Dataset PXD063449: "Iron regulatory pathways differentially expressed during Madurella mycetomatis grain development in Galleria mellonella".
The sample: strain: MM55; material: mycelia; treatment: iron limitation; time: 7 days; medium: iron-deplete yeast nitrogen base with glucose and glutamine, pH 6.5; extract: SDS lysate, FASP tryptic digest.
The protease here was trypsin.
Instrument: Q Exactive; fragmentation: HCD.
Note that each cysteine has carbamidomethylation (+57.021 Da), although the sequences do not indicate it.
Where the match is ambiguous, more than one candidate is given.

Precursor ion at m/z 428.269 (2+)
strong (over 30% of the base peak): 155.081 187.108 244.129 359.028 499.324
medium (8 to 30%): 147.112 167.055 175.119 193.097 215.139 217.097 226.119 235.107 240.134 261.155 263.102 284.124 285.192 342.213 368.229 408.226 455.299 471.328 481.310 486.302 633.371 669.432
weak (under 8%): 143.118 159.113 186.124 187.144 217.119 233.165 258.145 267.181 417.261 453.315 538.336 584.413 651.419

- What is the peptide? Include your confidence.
  #1 KGVTIIGPA | 0.99

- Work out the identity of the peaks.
  y2 +PA: 187.108
y3 +G: 244.129
b2 +KG: 186.124
b3 +V: 285.192
b5 +TI: 499.324
b7 +IG: 669.432
y3-H2O: 226.119
b3-H2O: 267.181
b4-H2O: 368.229
b5-H2O: 481.310
b7-H2O: 651.419
a5: 471.328
GVT-H2O internal: 240.134
GVT internal: 258.145

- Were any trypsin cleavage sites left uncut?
  Uncut after K1; total 1.

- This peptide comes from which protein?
  ATP citrate synthase (MMYC01_202379, A0A175W850), residues 166 to 174.

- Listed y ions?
  y2 and y3.